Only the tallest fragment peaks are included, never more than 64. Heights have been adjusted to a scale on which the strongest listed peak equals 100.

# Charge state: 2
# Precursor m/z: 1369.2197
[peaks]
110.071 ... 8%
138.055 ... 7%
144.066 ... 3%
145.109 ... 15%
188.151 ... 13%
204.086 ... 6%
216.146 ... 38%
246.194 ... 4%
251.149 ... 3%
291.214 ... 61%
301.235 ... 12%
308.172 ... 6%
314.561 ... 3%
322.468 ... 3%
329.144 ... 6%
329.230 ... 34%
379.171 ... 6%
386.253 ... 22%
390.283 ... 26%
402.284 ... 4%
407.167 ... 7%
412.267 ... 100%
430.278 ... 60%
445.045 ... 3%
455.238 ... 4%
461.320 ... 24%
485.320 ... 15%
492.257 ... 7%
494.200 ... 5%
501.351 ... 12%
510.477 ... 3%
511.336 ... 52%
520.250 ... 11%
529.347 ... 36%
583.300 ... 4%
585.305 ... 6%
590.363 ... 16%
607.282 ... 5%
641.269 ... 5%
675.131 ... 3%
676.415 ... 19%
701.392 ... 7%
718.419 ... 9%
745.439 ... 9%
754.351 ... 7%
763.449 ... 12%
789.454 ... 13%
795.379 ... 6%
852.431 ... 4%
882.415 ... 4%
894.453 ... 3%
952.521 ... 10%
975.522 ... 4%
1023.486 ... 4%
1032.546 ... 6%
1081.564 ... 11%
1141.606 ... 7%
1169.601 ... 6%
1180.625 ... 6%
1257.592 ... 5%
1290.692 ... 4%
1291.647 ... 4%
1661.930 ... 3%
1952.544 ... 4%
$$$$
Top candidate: [iTRAQ4plex]-AITVFSPDGHLFQVEYAQEAVK[iTRAQ4plex]
Estimated confidence: firm
Mods: an iTRAQ 4-plex tag on the N-terminus and an iTRAQ 4-plex tag on K22; Calculated monoisotopic mass: 2736.4367 Da; Error: -4.3 ppm; Cleavages seen: 18 of 21; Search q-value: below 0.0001; Order taken from the database: P7-D8, L11-Q13
Fragment ions:
110.071  Imm-H
145.109  whole tag
188.151  a1
216.146  b1
251.149  int. HL
291.214  y1
301.235  a2
308.172  int. GHL
329.144  int. AQE
329.230  b2
390.283  y2
402.284  a3
407.167  int. PDGH
412.267  b3-H2O
430.278  b3
455.238  int. GHLF
461.320  y3
501.351  a4
511.336  b4-H2O
520.250  int. PDGHL
529.347  b4
590.363  y4
676.415  b5
701.392  y5-NH3
718.419  y5
745.439  b6-H2O
763.449  b6
789.454  y6
952.521  y7
975.522  b8
1032.546  b9
1081.564  y8
1141.606  a10
1169.601  b10
1180.625  y9

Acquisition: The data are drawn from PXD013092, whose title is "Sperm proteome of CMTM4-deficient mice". The material is from Mus musculus. Experimental condition: material: sperm; itraq mix: Cmtm4 knockout and wild type. The proteins had been digested by trypsin. Data acquired on Q Exactive.